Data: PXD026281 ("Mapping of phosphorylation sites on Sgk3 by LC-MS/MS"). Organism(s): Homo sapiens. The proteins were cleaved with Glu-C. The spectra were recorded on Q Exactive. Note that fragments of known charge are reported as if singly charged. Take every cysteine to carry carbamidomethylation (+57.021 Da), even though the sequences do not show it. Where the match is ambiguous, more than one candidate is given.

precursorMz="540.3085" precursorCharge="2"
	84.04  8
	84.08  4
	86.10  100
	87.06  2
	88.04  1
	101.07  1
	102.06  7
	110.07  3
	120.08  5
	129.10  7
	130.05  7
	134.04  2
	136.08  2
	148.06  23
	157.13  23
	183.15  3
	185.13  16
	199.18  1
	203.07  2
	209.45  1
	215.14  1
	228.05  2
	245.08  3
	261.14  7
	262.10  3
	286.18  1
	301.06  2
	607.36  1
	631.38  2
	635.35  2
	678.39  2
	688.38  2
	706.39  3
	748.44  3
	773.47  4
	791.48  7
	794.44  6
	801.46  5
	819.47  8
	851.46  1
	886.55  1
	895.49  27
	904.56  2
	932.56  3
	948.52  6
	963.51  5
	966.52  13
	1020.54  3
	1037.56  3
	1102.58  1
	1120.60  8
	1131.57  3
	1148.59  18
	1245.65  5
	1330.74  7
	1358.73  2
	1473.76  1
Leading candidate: IATYRTLLE [confident, 99%]
Modifications: none; Formula: C49H82N12O15; Calculated monoisotopic mass: 1078.6023 Da; Share of listed intensity explained: 72%; Backbone bonds with an ion: 7 of 8; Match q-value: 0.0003; Taxon: Homo sapiens; Measured neutral mass: 1078.602 Da; Residues the ladder does not order: R5-T6
Peak identities: 84.04 Imm-E-H2O, 86.10 Imm-L/I, 102.06 Imm-E, 130.05 y1-H2O+, 136.08 Imm-Y, 148.06 y1+, 157.13 a2+, 185.13 b2+, 215.14 internal TL, 261.14 y2+, 286.18 b3+, 631.38 y5+, 678.39 a6+, 688.38 b6-H2O+, 706.39 b6+, 791.48 a7+, 794.44 y6+, 801.46 b7-H2O+, 819.47 b7+, 895.49 y7+, 904.56 a8+, 932.56 b8+, 948.52 y8-H2O+, 966.52 y8+